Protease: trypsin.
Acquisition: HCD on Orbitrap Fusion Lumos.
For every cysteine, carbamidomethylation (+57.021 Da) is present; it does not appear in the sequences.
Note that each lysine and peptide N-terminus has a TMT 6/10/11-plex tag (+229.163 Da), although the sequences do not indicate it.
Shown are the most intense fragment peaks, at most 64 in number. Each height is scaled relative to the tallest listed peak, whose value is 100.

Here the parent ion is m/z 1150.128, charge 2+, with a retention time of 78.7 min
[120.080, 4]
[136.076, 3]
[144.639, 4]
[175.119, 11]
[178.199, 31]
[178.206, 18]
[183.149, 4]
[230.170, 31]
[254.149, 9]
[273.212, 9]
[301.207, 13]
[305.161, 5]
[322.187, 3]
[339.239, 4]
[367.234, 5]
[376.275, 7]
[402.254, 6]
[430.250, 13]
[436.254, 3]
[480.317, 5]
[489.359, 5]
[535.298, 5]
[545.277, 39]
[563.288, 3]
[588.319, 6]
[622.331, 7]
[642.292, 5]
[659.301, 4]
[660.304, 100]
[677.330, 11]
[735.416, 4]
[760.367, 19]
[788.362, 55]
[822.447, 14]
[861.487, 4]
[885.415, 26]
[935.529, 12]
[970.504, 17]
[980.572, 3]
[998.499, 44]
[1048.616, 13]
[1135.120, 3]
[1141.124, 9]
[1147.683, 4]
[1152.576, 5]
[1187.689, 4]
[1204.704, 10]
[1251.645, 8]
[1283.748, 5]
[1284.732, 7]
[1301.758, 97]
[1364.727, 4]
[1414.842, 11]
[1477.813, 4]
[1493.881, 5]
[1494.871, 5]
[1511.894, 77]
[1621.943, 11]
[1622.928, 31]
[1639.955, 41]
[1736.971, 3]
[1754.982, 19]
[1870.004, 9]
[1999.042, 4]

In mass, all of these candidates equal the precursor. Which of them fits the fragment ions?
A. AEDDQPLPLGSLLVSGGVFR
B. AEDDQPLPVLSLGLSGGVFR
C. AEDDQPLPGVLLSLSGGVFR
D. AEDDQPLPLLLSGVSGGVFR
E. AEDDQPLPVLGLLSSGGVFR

Answer: C

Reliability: near certain
Fragment ions:
mz,ion
120.080,imm(F)
175.119,y1
230.170,tag ion
254.149,internal-PGV
273.212,a1
301.207,b1
305.161,y2-NH3
322.187,y2
367.234,internal-LPGV
402.254,a2
430.250,b2
436.254,internal-QPLP
480.317,internal-PGVLL
535.298,y5
545.277,b3
622.331,y6
642.292,b4-H2O
660.304,b4
735.416,y7
760.367,a5
788.362,b5
822.447,y8
885.415,b6
935.529,y9
970.504,a7
998.499,b7
1048.616,y10
1141.124,prec-H2O++
1147.683,y11
1152.576,b9
1187.689,y12-NH3
1204.704,y12
1251.645,b10
1283.748,y13-H2O
1284.732,y13-NH3
1301.758,y13
1364.727,b11
1414.842,y14
1477.813,b12
1493.881,y15-H2O
1494.871,y15-NH3
1511.894,y15
1621.943,y16-H2O
1622.928,y16-NH3
1639.955,y16
1736.971,y17-H2O
1754.982,y17
1870.004,y18
1999.042,y19